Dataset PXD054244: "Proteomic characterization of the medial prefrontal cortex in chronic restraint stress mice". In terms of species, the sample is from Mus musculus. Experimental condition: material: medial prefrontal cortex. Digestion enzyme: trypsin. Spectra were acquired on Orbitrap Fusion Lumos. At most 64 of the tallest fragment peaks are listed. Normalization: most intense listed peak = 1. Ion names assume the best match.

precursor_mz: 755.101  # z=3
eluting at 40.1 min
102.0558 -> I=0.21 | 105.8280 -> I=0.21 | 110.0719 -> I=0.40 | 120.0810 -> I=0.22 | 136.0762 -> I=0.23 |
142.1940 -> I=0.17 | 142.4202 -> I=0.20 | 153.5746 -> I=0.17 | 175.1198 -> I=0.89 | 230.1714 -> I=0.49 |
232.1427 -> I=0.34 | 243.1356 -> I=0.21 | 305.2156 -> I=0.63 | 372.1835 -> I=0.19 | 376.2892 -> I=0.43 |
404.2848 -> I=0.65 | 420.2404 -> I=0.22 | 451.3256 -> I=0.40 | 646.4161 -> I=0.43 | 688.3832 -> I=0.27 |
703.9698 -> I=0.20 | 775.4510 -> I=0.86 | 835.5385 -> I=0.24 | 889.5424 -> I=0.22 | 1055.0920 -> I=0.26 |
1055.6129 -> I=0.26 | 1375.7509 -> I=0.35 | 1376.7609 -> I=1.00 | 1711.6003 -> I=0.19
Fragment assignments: 175.1198 y1, 775.4510 b4, 404.2848 b1, 305.2156 cleaved tag, 646.4161 b3, 376.2892 a1, 1375.7509 y9, 688.3832 y9^2+, 835.5385 y4, 102.0558 immonium E
Candidate peptides: {"[+304.2071]-VIEEIPQAEDK[+304.2071]LDR": "90%"}
PTMs: a TMTpro tag on the N-terminus and a TMTpro tag on K11
Elemental formula: C87[13C]14H169N21[15N]4O32
Share of listed intensity explained: 47%
Bond coverage: 6 of 13
Species: Mus musculus
Measured neutral mass: 2262.281 Da